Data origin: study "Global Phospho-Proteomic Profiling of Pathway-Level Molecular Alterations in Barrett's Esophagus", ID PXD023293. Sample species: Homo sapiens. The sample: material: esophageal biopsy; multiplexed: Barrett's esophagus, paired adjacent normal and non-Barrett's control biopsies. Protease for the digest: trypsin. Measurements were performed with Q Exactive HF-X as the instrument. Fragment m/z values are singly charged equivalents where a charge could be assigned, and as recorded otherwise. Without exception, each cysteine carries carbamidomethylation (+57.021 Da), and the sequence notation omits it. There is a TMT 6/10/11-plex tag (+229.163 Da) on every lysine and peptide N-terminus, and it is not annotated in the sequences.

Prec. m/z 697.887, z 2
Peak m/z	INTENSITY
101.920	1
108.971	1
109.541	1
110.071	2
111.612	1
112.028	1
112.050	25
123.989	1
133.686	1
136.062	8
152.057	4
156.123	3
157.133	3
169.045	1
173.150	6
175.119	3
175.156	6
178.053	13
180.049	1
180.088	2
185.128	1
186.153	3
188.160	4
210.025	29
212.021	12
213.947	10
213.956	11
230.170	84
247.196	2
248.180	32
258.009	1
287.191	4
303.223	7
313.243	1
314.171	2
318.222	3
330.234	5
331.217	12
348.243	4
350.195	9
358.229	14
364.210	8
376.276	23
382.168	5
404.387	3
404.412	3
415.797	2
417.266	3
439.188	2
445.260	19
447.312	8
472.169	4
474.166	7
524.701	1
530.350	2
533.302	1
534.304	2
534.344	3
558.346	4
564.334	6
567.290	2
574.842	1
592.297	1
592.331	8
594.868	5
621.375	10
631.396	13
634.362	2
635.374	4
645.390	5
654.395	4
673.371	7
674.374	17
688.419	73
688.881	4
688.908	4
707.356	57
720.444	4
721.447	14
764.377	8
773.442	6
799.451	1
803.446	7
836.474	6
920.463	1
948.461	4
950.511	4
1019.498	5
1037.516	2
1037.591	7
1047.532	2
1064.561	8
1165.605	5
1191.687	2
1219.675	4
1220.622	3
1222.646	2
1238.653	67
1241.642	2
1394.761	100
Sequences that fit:
* TNFDGPSAK - firm
Modified residues: only the fixed ones
Share of listed intensity explained: 50%
Source protein: EKC/KEOPS complex subunit GON7 (GON7, Q9BXV9)
Location: 86-94
Taxon: Homo sapiens
Order not fixed by the main ion series: none
Fragment ions: 376.276 is y1+ | 447.312 is y2+ | 534.344 is y3+ | 631.396 is y4+ | 688.419 is y5+ | 803.446 is y6+ | 950.511 is y7+ | 1064.561 is y8+ | 331.217 is b1+ | 445.260 is b2+ | 592.331 is b3+ | 707.356 is b4+ | 764.377 is b5+ | 948.461 is b7+ | 1019.498 is b8+ | 1047.532 is y8-NH3+ | 303.223 is a1+ | 417.266 is a2+ | 564.334 is a3+ | 920.463 is a7+ | 688.881 is precursor-H2O++ | 1394.761 is precursor+ | 230.170 is intact tag